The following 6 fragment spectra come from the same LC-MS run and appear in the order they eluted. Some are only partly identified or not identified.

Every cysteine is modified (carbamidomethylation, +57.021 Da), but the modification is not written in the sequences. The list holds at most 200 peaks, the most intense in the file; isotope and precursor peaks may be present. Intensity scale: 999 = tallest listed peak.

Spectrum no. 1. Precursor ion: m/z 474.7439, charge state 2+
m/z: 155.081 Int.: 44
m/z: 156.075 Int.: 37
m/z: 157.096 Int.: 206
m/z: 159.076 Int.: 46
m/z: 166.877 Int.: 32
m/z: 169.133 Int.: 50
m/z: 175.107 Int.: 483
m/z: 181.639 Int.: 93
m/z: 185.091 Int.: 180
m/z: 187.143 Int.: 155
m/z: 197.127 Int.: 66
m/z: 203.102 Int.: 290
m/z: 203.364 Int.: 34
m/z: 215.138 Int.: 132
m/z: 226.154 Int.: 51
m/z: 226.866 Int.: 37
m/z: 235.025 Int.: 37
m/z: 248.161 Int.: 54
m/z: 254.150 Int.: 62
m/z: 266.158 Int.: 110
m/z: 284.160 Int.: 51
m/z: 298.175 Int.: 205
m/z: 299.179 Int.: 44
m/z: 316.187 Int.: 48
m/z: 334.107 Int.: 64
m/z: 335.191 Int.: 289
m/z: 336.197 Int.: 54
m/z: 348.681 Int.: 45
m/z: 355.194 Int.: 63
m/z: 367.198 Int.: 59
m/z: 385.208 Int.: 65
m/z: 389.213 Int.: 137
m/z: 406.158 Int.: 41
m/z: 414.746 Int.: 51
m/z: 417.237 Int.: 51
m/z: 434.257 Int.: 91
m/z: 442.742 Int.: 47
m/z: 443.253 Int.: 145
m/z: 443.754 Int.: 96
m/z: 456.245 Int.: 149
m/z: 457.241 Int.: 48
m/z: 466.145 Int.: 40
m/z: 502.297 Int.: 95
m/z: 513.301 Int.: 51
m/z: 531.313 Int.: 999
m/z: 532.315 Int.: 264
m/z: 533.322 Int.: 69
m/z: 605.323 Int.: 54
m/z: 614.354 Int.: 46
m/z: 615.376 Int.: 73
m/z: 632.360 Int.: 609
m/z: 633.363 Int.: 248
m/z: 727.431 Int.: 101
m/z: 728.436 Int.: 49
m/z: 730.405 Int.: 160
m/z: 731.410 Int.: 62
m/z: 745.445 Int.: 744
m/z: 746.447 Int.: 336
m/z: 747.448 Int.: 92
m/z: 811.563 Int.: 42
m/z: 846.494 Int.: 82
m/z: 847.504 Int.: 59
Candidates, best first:
* AM(ox)DLIGGGAK (70%)
Identified fragments:
y5 389.213
y6 502.297
y7 615.376
y8 730.405
b3 334.107
b2-CH4SO 155.081
prec-CH4SO(2+) 442.742
y8 13C 731.410

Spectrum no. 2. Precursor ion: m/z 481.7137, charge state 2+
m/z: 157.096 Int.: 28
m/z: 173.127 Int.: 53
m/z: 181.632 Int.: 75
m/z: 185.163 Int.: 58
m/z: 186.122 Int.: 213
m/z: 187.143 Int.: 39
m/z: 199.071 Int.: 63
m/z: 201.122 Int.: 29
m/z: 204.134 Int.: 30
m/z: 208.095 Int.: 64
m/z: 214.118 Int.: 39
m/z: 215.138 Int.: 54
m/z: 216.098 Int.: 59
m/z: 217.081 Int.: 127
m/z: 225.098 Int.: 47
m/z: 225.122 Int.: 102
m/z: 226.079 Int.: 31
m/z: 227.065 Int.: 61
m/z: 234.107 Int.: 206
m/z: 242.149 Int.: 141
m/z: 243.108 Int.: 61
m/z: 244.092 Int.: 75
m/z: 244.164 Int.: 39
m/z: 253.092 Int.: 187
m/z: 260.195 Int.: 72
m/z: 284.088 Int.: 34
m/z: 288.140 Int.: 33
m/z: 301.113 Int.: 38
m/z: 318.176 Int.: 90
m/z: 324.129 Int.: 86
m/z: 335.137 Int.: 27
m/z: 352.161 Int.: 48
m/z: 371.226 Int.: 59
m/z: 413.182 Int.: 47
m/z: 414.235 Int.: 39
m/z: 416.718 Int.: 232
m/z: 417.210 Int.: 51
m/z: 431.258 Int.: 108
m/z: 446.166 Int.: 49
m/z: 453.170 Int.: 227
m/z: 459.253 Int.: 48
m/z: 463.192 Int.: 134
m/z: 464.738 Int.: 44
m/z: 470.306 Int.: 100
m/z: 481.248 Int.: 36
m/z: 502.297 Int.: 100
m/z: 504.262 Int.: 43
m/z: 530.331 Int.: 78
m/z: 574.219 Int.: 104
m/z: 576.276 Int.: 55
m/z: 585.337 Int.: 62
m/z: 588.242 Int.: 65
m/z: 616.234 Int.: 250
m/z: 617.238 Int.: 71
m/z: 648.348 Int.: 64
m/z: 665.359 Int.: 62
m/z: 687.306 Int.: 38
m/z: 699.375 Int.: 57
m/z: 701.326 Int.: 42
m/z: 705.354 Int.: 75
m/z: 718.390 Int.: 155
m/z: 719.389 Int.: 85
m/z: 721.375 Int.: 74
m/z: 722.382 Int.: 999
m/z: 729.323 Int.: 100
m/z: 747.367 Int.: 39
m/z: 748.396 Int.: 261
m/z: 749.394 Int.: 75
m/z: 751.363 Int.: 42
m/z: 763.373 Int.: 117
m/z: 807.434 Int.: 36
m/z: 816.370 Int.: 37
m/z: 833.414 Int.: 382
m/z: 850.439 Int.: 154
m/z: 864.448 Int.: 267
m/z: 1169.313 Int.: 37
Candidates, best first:
* DHAEYLSQ (95%)
Formula: C41H59N11O16
Backbone bonds with an ion: 5 of 7
Species: Saccharomyces cerevisiae
Peptide ends: one end was not made by the enzyme
Identified fragments:
y2 234.107
b2 253.092
b3 324.129
b4 453.170
b5 616.234
b6 729.323
y2-H2O 216.098
y2-NH3 217.081
a2 225.098
a5 588.242
a6 701.326
b5 13C 617.238

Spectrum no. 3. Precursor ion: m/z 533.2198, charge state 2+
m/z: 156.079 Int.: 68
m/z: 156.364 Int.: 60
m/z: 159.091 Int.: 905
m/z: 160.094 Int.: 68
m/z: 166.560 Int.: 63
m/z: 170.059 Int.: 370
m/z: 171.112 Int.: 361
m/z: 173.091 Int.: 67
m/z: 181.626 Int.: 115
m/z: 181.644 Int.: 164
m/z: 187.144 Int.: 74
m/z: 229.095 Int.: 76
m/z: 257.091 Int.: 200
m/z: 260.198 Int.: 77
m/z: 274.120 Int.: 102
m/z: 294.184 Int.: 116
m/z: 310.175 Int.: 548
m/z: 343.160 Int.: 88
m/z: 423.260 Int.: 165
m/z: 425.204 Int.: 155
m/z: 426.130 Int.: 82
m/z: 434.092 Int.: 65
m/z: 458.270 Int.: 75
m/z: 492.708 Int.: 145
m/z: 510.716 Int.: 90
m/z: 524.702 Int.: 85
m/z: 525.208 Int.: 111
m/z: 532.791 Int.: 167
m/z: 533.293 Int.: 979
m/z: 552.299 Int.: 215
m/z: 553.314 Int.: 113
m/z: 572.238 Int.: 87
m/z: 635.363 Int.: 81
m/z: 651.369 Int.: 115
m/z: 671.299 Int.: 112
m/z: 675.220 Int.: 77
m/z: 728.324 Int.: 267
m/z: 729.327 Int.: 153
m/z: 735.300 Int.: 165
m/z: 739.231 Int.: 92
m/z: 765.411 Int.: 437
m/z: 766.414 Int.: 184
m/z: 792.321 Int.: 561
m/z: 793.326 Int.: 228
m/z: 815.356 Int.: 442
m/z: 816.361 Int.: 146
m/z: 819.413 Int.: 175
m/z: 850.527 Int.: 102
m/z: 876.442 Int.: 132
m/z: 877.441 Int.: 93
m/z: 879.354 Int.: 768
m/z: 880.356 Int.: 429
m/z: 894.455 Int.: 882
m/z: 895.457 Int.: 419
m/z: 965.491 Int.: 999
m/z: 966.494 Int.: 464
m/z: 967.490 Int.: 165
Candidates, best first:
* WSGYM(ox)DYK (99%)
Formula: C49H64N10O15S
Backbone bonds with an ion: 6 of 7
Species: Saccharomyces cerevisiae
Peptide ends: one end was not made by the enzyme
Identified fragments:
y2 310.175
y3 425.204
y4 572.238
y5 735.300
y6 792.321
y7 879.354
b2 274.120
y5-CH4SO 671.299
y6-CH4SO 728.324
y7-CH4SO 815.356
prec-NH3(2+) 524.702
int. YM(ox)D 426.130
immonium W 159.091
immonium W 13C 160.094
prec-NH3(2+) 13C 525.208
y6-CH4SO 13C 729.327
y6 13C 793.326
y7-CH4SO 13C 816.361
y7 13C 880.356

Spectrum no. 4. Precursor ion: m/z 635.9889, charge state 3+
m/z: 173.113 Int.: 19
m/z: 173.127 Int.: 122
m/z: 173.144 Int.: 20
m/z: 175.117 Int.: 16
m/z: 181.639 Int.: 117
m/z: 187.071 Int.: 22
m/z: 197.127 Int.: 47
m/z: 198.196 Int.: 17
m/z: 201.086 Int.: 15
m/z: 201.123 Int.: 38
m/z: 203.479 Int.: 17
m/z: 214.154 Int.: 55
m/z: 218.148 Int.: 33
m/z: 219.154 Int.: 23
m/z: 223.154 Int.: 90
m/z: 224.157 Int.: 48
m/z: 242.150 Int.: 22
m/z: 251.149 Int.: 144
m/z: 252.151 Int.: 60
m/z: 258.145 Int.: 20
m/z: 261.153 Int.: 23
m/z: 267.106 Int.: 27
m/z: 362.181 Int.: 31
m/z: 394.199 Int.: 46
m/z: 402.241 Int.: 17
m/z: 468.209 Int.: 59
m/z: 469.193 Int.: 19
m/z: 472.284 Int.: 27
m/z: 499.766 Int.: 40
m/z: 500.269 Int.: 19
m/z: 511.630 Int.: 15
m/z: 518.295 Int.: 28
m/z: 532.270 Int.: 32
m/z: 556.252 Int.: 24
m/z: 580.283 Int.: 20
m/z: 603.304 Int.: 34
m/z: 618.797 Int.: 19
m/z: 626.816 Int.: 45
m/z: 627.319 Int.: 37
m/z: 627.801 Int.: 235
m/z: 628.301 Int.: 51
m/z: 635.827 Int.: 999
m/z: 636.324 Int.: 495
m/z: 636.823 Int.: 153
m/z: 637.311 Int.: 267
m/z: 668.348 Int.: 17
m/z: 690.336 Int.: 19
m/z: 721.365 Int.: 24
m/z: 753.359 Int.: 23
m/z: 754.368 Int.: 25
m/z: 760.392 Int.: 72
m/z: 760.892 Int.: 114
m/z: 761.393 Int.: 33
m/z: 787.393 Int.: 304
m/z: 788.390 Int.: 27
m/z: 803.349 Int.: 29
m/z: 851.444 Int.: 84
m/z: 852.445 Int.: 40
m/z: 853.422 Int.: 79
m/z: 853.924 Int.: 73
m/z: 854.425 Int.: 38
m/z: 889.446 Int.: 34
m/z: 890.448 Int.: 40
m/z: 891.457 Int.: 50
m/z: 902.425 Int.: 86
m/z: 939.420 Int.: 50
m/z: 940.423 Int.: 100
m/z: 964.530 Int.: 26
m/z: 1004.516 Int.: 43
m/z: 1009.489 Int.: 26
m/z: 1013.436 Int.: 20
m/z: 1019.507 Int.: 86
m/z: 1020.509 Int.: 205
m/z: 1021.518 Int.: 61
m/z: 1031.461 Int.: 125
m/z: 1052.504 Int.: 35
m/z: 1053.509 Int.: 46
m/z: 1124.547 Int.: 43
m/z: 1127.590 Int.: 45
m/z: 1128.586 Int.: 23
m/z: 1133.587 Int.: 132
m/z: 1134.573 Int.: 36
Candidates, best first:
* SLGEPSAHYLPSHQLNR (95%)
Formula: C83H128N26O26
Backbone bonds with an ion: 9 of 16
Species: Saccharomyces cerevisiae
Peptide ends: one end was not made by the enzyme
Identified fragments:
y1 175.117
y3 402.241
y7 851.444
y8 964.530
y9 1127.590
y11(2+) 668.348
y13(2+) 760.392
y15(2+) 853.422
b2 201.123
b3 258.145
a2 173.127
y13(2+) 13C 760.892
y13(2+) 13C2 761.393
y7 13C 852.445
y15(2+) 13C 853.924
y15(2+) 13C2 854.425
y9 13C 1128.586

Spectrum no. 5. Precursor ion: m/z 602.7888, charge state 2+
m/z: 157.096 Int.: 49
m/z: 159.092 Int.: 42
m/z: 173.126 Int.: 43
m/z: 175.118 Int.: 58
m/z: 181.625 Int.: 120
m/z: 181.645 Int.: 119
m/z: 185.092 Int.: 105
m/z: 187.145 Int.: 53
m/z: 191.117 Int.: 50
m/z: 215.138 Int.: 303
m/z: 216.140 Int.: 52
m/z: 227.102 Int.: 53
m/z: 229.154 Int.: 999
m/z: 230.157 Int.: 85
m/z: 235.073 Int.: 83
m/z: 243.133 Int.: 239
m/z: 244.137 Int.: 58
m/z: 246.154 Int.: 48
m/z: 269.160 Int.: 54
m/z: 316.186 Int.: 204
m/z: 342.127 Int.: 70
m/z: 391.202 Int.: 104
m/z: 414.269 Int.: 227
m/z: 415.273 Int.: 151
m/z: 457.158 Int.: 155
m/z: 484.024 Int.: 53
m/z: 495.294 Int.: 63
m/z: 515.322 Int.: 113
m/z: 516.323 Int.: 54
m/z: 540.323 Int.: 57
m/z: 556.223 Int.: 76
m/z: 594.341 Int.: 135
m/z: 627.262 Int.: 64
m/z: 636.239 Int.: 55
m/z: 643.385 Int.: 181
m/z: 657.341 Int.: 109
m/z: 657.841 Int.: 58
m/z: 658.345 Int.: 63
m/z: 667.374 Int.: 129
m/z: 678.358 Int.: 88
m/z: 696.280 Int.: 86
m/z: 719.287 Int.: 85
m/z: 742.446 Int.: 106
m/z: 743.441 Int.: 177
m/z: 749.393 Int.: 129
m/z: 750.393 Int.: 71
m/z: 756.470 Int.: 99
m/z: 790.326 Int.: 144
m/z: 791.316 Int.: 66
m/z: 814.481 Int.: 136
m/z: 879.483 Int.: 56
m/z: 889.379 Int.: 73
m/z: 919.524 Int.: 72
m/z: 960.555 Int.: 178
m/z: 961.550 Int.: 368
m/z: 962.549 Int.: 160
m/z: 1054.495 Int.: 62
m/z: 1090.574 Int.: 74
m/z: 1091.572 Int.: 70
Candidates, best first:
* APDEDVYVSPL (80%)
Identified fragments:
y2 229.154
y3 316.186
b6 627.262
b7 790.326
int. PDE 342.127
int. PDED 457.158
int. PDEDV 556.223
int. PDEDVY 719.287
y2 13C 230.157

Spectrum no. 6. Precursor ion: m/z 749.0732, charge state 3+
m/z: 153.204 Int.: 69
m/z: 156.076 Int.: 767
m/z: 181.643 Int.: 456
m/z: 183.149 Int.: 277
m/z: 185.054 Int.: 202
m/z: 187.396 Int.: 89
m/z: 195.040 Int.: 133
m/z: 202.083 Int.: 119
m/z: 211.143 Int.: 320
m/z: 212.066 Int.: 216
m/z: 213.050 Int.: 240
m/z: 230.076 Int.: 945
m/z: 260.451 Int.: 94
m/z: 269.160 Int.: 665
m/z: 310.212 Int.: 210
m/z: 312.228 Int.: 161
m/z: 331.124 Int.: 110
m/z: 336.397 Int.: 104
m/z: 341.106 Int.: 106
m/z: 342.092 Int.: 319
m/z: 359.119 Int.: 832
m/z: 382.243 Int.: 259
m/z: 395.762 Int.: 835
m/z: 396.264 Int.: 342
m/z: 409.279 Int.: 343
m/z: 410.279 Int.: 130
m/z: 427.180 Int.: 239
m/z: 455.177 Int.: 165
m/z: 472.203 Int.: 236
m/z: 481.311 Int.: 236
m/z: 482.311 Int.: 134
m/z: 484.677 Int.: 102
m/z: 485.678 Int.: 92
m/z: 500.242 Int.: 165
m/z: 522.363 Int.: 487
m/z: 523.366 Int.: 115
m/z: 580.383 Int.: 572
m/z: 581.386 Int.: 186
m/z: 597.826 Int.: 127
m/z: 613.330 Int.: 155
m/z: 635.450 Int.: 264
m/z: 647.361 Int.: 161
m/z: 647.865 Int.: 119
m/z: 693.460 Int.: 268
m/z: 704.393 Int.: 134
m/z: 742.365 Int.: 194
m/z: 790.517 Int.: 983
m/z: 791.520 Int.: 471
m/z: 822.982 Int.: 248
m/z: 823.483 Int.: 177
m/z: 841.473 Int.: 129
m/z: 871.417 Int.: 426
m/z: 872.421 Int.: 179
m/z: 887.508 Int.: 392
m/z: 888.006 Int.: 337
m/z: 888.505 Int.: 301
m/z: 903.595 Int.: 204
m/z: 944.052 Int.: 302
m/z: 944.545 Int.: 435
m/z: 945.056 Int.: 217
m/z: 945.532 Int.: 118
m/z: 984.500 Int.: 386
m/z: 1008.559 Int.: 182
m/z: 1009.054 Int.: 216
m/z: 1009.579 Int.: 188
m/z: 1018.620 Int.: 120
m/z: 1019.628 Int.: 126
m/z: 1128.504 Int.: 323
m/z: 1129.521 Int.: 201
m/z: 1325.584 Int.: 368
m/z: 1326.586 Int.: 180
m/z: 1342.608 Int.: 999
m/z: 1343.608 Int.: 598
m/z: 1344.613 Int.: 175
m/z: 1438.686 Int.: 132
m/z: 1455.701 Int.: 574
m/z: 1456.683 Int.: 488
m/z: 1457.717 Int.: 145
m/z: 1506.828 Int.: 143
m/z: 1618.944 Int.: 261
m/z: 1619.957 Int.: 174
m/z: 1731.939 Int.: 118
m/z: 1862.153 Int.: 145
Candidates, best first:
* DNELEELREVDLPLVVILH (99%)
Formula: C100H165N25O33
Backbone bonds with an ion: 15 of 18
Species: Saccharomyces cerevisiae
Peptide ends: one end was not made by the enzyme
Identified fragments:
y1 156.076
y2 269.160
y3 382.243
y4 481.311
y5 580.383
y6 693.460
y7 790.517
y7(2+) 395.762
y8 903.595
y9 1018.620
y14(2+) 822.982
y15(2+) 887.508
y16(2+) 944.052
y17(2+) 1008.559
b2 230.076
b3 359.119
b4 472.203
b8(2+) 500.242
b9 1128.504
b11 1342.608
b12 1455.701
b2-H2O 212.066
b2-NH3 213.050
b3-H2O 341.106
b3-NH3 342.092
b4-NH3 455.177
b11-NH3 1325.584
b12-NH3 1438.686
a2 202.083
a3 331.124
int. LP-CO 183.149
int. LP 211.143
int. PLV 310.212
int. LVV 312.228
int. PLVV 409.279
int. PLVVI 522.363
int. PLVVIL 635.450
y7(2+) 13C 396.264
int. PLVV 13C 410.279
y4 13C 482.311
int. PLVVI 13C 523.366
y5 13C 581.386
y7 13C 791.520
y14(2+) 13C 823.483
y15(2+) 13C 888.006
y15(2+) 13C2 888.505
y17(2+) 13C 1009.054
y9 13C 1019.628
b11-NH3 13C 1326.586
b11 13C 1343.608
b11 13C2 1344.613

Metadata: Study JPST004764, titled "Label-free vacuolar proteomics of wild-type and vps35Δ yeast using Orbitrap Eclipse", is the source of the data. Sample source (organism): Saccharomyces cerevisiae. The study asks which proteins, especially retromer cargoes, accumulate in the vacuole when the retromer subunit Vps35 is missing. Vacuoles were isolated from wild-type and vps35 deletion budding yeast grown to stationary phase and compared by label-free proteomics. Recorded for this sample: strain: BY4741; material: isolated vacuoles; genotype: wild type; time: stationary phase. enzyme=trypsin. Spectra from Orbitrap Eclipse, fragmentation method HCD.